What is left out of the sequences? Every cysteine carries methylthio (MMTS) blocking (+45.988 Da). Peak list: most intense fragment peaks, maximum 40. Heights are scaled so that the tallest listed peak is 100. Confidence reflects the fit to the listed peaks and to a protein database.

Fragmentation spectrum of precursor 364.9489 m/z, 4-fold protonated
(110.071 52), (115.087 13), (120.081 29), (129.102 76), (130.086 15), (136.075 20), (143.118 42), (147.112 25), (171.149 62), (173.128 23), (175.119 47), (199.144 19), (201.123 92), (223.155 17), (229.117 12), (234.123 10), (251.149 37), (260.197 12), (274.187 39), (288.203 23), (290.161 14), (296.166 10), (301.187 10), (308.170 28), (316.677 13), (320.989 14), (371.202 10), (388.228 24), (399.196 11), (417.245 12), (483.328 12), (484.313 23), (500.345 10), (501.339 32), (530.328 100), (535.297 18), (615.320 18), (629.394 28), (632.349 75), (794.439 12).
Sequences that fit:
* GLHLEM(+15.99)KPFNVR	99%
Chemical formula: C65H105N19O17S; Monoisotopic mass: 1455.7657 Da; Error: +0.6 ppm; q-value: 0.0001; Protein match: NADPH-dependent 1-acyldihydroxyacetone phosphate reductase (AYR1, P40471); Taxon: Saccharomyces cerevisiae; Order taken from the database: G1-H3, L4-K7
Assignments: imm(H) (110.07); imm(F) (120.08); a2 (143.12); y1 (175.12); y2 (274.19); b3-H2O (290.16); b3 (308.17); y5 2+ (316.68); y3-NH3 (371.20); y3 (388.23); y4 (535.30); y5-NH3 (615.32); y5 (632.35)

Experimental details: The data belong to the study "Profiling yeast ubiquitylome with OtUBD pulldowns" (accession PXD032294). The sample is from Saccharomyces cerevisiae. Conditions of this sample: material: whole cell lysate, affinity pulldown eluate; medium: YPD; time: mid-exponential phase. Protease for the digest: trypsin. MS instrument: Q Exactive.